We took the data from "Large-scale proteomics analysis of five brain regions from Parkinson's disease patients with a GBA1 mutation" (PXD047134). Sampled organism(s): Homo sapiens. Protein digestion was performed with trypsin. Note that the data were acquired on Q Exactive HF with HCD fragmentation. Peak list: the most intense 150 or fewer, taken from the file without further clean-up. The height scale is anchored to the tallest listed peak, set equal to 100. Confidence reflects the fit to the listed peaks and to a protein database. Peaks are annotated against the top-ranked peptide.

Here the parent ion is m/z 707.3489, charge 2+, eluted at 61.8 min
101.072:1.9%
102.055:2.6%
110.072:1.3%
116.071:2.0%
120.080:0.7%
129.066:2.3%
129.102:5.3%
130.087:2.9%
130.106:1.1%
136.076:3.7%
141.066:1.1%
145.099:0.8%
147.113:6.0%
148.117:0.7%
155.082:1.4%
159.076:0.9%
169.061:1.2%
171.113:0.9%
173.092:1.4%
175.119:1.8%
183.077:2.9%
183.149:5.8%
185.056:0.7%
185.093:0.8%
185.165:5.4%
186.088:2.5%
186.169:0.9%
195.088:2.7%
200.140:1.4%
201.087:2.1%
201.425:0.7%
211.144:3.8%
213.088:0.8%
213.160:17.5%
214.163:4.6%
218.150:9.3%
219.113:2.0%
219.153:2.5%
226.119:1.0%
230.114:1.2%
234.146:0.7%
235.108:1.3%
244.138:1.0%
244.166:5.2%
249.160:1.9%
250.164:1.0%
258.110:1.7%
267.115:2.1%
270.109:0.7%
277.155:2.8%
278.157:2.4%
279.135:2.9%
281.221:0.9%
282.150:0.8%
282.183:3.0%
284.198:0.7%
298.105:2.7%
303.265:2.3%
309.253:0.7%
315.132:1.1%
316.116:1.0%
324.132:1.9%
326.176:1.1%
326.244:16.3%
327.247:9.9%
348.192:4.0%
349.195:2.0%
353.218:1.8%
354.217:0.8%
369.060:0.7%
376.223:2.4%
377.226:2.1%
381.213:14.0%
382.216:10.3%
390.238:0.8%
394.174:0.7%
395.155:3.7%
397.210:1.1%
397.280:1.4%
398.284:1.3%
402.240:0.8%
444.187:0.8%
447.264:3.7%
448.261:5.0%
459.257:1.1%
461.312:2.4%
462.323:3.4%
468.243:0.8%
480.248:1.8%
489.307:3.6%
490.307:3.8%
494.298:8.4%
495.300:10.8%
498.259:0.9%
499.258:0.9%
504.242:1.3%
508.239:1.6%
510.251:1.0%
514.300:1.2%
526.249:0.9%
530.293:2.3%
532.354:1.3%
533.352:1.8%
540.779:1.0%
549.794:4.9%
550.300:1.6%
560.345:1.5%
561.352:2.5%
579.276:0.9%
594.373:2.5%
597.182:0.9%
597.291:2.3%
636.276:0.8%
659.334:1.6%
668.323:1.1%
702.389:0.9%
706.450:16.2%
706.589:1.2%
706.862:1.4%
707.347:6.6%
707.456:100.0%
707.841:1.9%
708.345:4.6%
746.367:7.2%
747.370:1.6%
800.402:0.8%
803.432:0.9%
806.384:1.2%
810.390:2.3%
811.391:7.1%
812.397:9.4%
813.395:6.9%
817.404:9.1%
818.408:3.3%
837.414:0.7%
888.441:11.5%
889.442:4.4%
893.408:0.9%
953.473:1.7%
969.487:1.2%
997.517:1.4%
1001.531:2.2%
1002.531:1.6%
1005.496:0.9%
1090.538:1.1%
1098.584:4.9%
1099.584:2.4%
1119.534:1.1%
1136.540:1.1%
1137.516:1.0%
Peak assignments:
y9	888.441
y8	817.404
y7	746.367
p++	707.347
y1	147.113
y1-H2O	129.102
y2	244.166
y11++	549.794
y11	1098.584
y9 13C	889.442
b4-H2O	395.155
y8 13C	818.408
internal PLA	282.183
b2-H2O	183.077
y1-NH3	130.087
b3-H2O	298.105
a1	102.055
y11 13C	1099.584
y5	530.293
b6	597.291
y10	1001.531
b2	201.087
imm Q	101.072
internal PLAA	353.218
y6	659.334
y10 13C	1002.531
y11++ 13C	550.300
b5-H2O	508.239
y7 13C	747.370
a2	173.092
internal AAS	230.114
internal ADPL	397.210
b7	668.323
y1-H2O 13C	130.106
y4	459.257
b3	316.116
y11-H2O++	540.779
b6-H2O	579.276
a5	498.259
b5	526.249
y3-H2O	354.217
y1 13C	148.117
Possible identities: {"EADPLAASEASQPK": 0.99}
Mass error: +3.5 ppm
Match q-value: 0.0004